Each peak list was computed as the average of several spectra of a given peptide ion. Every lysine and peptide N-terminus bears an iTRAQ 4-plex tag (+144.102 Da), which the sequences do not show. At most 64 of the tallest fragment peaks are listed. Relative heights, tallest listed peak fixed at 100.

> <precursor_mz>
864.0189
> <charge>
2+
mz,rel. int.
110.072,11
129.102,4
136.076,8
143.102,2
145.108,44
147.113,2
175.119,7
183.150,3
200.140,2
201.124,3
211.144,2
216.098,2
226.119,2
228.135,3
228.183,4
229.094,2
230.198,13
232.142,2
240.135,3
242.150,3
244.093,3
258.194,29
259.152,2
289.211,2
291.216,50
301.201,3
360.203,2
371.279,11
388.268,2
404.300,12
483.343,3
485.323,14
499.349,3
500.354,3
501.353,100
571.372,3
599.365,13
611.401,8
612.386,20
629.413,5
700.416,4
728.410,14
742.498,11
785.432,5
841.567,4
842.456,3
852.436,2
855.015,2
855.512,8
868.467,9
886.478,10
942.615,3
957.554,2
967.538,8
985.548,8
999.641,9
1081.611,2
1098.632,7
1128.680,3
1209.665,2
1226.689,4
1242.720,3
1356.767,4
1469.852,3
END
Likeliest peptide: IINNEGTVLQPLK
Certainty: 99%
Chemical formula: C72[13C]6H135N19[15N]2O22
Calculated mass: 1726.0233 Da
Matched intensity: 88%
Stretches of unproven order: none
Peak identities: intact tag at 145.108; int. PL-CO at 183.150; int. IN-CO at 200.140; int. TV at 201.124; int. PL at 211.144; int. NE-CO at 216.098; int. QP at 226.119; int. IN at 228.135; int. NN at 229.094; a1 at 230.198; int. LQ at 242.150; int. NE at 244.093; b1 at 258.194; y1 at 291.216; b2 at 371.279; y2 at 404.300; y3-H2O at 483.343; b3 at 485.323; y3 at 501.353; a4 at 571.372; b4 at 599.365; y4-H2O at 611.401; y4-NH3 at 612.386; y4 at 629.413; a5 at 700.416; b5 at 728.410; y5 at 742.498; b6 at 785.432; y6 at 841.567; precursor-H2O^2 at 855.015; precursor-NH3^2 at 855.512; b7-H2O at 868.467; b7 at 886.478; y7 at 942.615; a8 at 957.554; b8-H2O at 967.538; b8 at 985.548; y8 at 999.641; b9-NH3 at 1081.611; b9 at 1098.632; y9 at 1128.680; b10-NH3 at 1209.665; b10 at 1226.689; y10 at 1242.720; y11 at 1356.767; y12 at 1469.852

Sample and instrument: The biological material was derived from Plasmodium falciparum. Fragmented using HCD.